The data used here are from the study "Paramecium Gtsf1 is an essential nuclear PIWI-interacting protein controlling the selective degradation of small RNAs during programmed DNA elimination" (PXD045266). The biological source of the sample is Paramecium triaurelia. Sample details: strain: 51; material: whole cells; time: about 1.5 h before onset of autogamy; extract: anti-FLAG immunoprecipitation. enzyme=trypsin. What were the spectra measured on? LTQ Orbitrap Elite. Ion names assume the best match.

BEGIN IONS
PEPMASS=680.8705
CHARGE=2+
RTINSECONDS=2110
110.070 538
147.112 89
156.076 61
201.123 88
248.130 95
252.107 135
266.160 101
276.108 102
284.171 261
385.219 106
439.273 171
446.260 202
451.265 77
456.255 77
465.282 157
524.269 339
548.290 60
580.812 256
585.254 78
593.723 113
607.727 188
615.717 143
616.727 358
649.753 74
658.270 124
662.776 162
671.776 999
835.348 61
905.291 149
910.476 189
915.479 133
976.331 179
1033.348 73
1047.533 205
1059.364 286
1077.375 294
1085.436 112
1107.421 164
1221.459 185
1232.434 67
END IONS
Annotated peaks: y1 +K at 147.112, y4 +PTT at 446.260, y8 at 910.476, y9 +H at 1047.533, y9++ at 524.269, y10++ +I at 580.812, b2 +SI at 201.123, b4 +IH at 451.265, b8 at 915.479, Imm-H at 110.070
Best candidate: SIIHNVNHPTTK
Estimated probability: 0.90
PTMs: none; Formula: C59H97N19O18; Calculated monoisotopic mass: 1359.7259 Da; Mass error: +0.4 ppm; Explained intensity: 29%; Measured neutral mass: 1359.726 Da; Order not shown by the fragments: S1-I2, N5-H8, P9-T11